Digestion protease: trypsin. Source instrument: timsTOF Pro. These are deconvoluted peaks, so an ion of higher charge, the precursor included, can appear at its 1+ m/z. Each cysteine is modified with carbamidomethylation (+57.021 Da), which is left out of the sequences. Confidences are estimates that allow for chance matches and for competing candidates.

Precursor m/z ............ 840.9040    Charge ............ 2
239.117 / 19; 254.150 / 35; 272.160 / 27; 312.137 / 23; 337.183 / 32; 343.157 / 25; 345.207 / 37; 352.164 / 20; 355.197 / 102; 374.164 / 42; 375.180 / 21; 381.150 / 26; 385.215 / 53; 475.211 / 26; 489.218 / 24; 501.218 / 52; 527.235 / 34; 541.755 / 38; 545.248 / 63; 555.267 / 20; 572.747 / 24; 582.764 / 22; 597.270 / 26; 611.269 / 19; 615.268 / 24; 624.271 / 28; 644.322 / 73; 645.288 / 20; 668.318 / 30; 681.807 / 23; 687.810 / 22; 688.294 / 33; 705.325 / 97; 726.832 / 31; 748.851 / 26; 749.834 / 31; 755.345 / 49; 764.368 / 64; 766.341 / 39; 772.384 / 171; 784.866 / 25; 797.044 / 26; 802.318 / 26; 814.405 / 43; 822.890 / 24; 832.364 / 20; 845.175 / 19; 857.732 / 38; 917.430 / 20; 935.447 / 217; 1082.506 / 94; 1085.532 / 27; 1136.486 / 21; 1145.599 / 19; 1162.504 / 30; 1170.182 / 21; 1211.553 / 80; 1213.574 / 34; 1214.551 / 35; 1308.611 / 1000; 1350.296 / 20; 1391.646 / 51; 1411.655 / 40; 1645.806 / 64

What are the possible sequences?
LASTPEFYQVCHTK
Match probability: 0.99

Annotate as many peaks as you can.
{"385.215": "y3", "545.248": "y4", "644.322": "y5", "772.384": "y6", "935.447": "y7", "1082.506": "y8", "541.755": "y8^2", "1211.553": "y9", "1308.611": "y10", "705.325": "y11^2", "748.851": "y12^2", "272.160": "b3", "527.235": "y4-H2O", "755.345": "y6-NH3", "917.430": "y7-H2O", "597.270": "y9-H2O^2", "1391.646": "y11-H2O", "254.150": "b3-H2O", "355.197": "b4-H2O"}

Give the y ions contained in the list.
y3, y4, y5, y6, y7, y8, y9, y10, y11 and y12.

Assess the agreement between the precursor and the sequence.
The error is -2.6 ppm relative to the theoretical m/z of 840.9061.

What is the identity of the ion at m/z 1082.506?
The signal at m/z 1082.506 corresponds to y8, namely the last 8 residues (FYQVCHTK), charge 1+.

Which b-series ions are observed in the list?
b3.